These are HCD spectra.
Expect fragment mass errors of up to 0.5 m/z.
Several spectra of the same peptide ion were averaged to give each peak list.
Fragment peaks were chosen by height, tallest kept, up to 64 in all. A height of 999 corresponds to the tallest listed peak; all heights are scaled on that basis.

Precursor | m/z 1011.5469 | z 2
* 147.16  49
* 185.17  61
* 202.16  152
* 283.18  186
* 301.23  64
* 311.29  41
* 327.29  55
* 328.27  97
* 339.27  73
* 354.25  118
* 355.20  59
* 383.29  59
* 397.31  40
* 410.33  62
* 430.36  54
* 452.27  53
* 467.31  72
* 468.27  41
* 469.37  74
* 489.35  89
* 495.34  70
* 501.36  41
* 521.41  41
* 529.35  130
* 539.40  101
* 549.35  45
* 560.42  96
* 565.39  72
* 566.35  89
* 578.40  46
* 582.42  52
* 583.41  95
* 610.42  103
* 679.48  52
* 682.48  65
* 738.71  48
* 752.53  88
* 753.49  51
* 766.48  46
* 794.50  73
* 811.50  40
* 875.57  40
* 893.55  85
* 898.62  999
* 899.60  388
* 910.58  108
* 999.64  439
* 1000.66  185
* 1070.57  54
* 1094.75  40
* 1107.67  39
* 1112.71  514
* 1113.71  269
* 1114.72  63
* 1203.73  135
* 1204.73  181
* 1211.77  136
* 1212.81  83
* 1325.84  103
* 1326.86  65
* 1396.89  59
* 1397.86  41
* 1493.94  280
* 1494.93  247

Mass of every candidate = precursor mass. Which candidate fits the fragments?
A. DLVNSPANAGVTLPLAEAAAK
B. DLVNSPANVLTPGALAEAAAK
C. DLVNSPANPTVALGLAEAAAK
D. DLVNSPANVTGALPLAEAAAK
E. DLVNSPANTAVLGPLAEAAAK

DLVNSPANVLTPGALAEAAAK, candidate B.

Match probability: 99%
Matched peaks:
| m/z | ion |
|---|---|
| 147.16 | y1 |
| 489.35 | y5 |
| 560.42 | y6 |
| 898.62 | y10 |
| 999.64 | y11 |
| 1112.71 | y12 |
| 1211.77 | y13 |
| 1325.84 | y14 |
| 1396.89 | y15 |
| 1493.94 | y16 |
| 328.27 | b3 |
| 529.35 | b5 |
| 811.50 | b8 |
| 910.58 | b9 |
| 1094.75 | y12-18 |
| 679.48 | b7-18 |
| 794.50 | b8-17 |
| 893.55 | b9-17 |
| 1107.67 | b11-17 |
| 1203.73 | b12-18 |
| 1204.73 | b12-17 |
| 501.36 | a5 |
| 899.60 | y10 isotope |
| 1000.66 | y11 isotope |
| 1113.71 | y12 isotope |
| 1212.81 | y13 isotope |
| 1326.86 | y14 isotope |
| 1397.86 | y15 isotope |
| 1494.93 | y16 isotope |